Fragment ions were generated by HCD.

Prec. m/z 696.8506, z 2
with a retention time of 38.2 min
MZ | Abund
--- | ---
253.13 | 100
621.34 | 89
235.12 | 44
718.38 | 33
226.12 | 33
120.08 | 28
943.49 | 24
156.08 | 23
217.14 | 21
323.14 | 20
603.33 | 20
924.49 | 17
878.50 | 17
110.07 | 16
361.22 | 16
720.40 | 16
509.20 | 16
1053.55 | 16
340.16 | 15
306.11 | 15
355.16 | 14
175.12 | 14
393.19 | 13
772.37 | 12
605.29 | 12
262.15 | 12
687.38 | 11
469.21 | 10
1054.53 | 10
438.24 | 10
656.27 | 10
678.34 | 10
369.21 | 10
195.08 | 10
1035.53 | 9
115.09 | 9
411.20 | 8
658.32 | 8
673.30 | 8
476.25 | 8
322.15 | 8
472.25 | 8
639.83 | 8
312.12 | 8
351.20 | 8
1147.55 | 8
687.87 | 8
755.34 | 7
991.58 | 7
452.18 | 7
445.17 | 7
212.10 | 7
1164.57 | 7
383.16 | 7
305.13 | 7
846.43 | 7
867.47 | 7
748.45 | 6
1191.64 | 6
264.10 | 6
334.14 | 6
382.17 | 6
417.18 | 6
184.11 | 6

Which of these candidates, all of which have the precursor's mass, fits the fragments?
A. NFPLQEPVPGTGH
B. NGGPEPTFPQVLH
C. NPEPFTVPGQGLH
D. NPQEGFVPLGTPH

Candidate D, NPQEGFVPLGTPH.

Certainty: 0.99
Fragment assignments:
| m/z | ion |
|---|---|
| 110.07 | Imm-H |
| 120.08 | Imm-F |
| 156.08 | y(1) |
| 184.11 | a(2) |
| 195.08 | b(2)-17 |
| 212.10 | b(2) |
| 226.12 | int PQ |
| 235.12 | y(2)-18 |
| 253.13 | y(2) |
| 322.15 | b(3)-18 |
| 323.14 | b(3)-17 |
| 334.14 | int EGF |
| 340.16 | b(3) |
| 355.16 | int PQE |
| 369.21 | int PLGT |
| 393.19 | y(4)-18 |
| 411.20 | y(4) |
| 452.18 | b(4)-17 |
| 469.21 | b(4) |
| 509.20 | b(5)-17 |
| 603.33 | y(6)-18 |
| 621.34 | y(6) |
| 639.83 | y(12)^2+ |
| 656.27 | b(6)-17 |
| 658.32 | int PQEGFV |
| 673.30 | b(6) |
| 720.40 | y(7) |
| 755.34 | b(7)-17 |
| 772.37 | b(7) |
| 867.47 | y(8) |
| 924.49 | y(9) |
| 1035.53 | y(10)-18 |
| 1053.55 | y(10) |
| 1164.57 | y(11)-17 |